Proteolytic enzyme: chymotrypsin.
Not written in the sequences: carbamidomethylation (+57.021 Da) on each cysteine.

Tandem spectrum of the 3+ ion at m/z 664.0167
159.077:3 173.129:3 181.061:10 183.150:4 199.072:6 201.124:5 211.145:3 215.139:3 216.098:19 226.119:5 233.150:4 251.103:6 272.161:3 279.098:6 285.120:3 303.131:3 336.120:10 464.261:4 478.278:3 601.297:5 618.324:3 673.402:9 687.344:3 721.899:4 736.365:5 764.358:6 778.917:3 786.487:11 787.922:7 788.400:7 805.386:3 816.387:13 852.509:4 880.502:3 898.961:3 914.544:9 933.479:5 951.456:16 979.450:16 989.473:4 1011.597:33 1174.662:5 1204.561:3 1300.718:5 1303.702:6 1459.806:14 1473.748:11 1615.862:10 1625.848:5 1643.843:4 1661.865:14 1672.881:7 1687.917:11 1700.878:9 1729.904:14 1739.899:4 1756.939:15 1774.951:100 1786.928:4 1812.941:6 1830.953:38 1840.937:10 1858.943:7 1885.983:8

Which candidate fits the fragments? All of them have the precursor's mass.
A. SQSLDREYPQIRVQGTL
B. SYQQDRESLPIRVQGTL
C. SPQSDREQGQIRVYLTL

Choice A (SQSLDREYPQIRVQGTL). b and y ions matched: 20 for A, 8 for B and 2 for C.

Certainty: 99%
Annotated peaks:
internal GT	159.08
internal SL-CO	173.13
b2-NH3	199.07
internal SL	201.12
y2-H2O	215.14
b2	216.10
internal PQ	226.12
y2	233.15
y3-H2O	272.16
b3-H2O	285.12
b3	303.13
y6	673.40
b6	687.34
y12-NH3++	721.90
y13-H2O++	778.92
y7	786.49
y13++	787.92
b7	816.39
y8	914.54
a8	951.46
b8	979.45
y9	1011.60
y10	1174.66
b10	1204.56
y11	1303.70
y12	1459.81
b12	1473.75
a14	1672.88
y14	1687.92
b14	1700.88
b15-H2O	1739.90
y15-H2O	1756.94
y15	1774.95
a16	1830.95
b16-H2O	1840.94
b16	1858.94
y16-NH3	1885.98